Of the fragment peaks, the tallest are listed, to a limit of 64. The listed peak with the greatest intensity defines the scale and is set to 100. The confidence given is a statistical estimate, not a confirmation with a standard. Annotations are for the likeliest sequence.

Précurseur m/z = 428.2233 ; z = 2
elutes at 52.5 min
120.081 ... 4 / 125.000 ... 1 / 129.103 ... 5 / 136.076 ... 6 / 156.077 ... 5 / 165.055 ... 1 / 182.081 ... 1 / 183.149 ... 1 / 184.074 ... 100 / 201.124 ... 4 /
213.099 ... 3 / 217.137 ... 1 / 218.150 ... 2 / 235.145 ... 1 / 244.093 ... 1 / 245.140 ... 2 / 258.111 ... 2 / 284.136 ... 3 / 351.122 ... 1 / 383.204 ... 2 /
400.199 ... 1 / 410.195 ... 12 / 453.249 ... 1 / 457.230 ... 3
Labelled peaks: 156.077 [y1], 213.099 [y2], 284.136 [y3], 383.204 [y4], 201.124 [a2]
Proposed peptide: VEMLVAGH
Certainty: probable, 90%
PTMs: none
Molecular formula: C37H62N10O11S
Theoretical neutral mass: 854.4320 Da
Share of listed intensity explained: 10%
Cleavages seen: 4 of 7
Taxon: Homo sapiens
Observed mass: 854.432 Da
Order taken from the database: V1-L4

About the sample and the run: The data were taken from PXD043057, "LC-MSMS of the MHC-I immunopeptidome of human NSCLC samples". The sample material stems from Homo sapiens. Recorded for this sample: material: lung tumor tissue; clinical group: non-small cell lung carcinoma; extract: MHC class I immunoprecipitation (W6/32), eluted peptides. Protease treatment was omitted before the peptides were measured. Instrument for these spectra: orbitrap.